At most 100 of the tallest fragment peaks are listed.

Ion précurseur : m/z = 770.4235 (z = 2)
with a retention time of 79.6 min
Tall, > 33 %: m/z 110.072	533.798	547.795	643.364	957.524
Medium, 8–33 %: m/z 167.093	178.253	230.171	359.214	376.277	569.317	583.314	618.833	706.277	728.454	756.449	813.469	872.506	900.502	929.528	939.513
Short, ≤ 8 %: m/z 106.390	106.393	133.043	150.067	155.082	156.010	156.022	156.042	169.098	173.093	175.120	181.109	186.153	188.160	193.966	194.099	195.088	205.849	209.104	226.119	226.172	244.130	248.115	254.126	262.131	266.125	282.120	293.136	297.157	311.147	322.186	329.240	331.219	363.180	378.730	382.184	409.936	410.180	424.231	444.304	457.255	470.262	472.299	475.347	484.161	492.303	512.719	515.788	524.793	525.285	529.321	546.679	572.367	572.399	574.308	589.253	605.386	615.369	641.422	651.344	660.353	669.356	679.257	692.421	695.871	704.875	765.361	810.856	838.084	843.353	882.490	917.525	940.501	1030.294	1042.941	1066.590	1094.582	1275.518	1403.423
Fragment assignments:
ion	m/z
b8	957.524
immonium H	110.072
b4	643.364
b9²⁺	547.795
b7	900.502
b5	756.449
b6	813.469
b1	359.214
whole tag	230.171
internal GH-CO	167.093
b8-H2O	939.513
a5	728.454
b11²⁺	618.833
a7	872.506
a8	929.528
b2	472.299
b12-H2O²⁺	660.353
b3	529.321
internal HA	209.104
a4	615.369
a1	331.219
a9	1066.590
b7-H2O	882.490
internal HA-CO	181.109
b10-H2O²⁺	574.308
a2	444.304
internal GH	195.088
internal AAT-H2O	226.119
b8-NH3	940.501
b12²⁺	669.356
internal AAT	244.130
internal SGH	282.120
internal AT-H2O	155.082
b13²⁺	704.875
b9	1094.582
internal AT	173.093
internal GHA	266.125
b13-H2O²⁺	695.871
Proposed peptide: (+229.16)-EIGNIGSGHAATAL
How sure: secure, 99%
Modifications: a TMT 6/10/11-plex tag on the N-terminus; Chemical formula: C63[13C]4H111N18[15N]O22; Precursor mass error: +4.5 ppm; Explained intensity: 66%; Bonds covered: 12 of 13; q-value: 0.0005; Protein match: CheC, inhibitor of MCP methylation (Dhaf_4130, B8FTP7); Protein positions: 13-26; Observed mass: 1538.832 Da; Peptide ends: one end was not made by the enzyme

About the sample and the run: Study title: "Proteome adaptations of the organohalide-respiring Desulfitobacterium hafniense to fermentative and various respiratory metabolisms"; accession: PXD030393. The specimen is from Desulfitobacterium hafniense DCB-2. Sample conditions: strain: DCB-2; material: cells; extract: OFF-Gel peptide fraction; fraction: 04. The proteins underwent trypsin digestion. These are HCD spectra acquired on Orbitrap Fusion Lumos.